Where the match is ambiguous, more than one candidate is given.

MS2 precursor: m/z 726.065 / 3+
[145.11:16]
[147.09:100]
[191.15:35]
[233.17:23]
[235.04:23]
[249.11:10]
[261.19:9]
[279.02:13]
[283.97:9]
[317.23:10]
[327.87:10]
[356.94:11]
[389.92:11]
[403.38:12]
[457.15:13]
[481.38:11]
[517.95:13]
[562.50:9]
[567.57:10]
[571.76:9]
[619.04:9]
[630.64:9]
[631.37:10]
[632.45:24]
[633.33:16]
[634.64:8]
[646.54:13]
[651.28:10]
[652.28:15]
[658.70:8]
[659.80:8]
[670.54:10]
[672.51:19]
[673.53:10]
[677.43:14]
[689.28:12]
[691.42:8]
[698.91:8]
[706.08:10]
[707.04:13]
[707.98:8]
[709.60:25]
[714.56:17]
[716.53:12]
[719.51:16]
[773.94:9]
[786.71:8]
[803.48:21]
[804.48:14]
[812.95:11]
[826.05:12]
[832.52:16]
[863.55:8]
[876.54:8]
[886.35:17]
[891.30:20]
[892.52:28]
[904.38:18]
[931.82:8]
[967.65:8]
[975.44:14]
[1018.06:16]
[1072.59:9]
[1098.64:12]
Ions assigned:
147.09 y1
233.17 a2
261.19 b2
317.23 y3
562.50 y6
707.04 b15-H2O²⁺
803.48 y9
804.48 y9+i
975.44 y11
Best match: LFGLVQGAAC[+57.0215]LATAGLASSAAVK
Posterior probability: 0.90
Modified residues: carbamidomethylation on C10 | Chemical formula: C96H162N26O29S | Calculated mass: 2175.1722 Da | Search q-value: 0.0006 | Measured neutral mass: 2175.173 Da | Residues the ladder does not order: L1-F2, G3-A12, T13-A14, G15-A17, S18-A20, A21-V22

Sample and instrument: Organism(s): Methylorubrum extorquens PA1. Conditions of this sample: strain: PA1; material: bacterial cells; setting: in planta (Arabidopsis thaliana phyllosphere). Protein digestion was performed with trypsin. The instrument was Orbitrap Fusion, and the fragmentation method was HCD. Fragment m/z values are accurate only to about 0.5.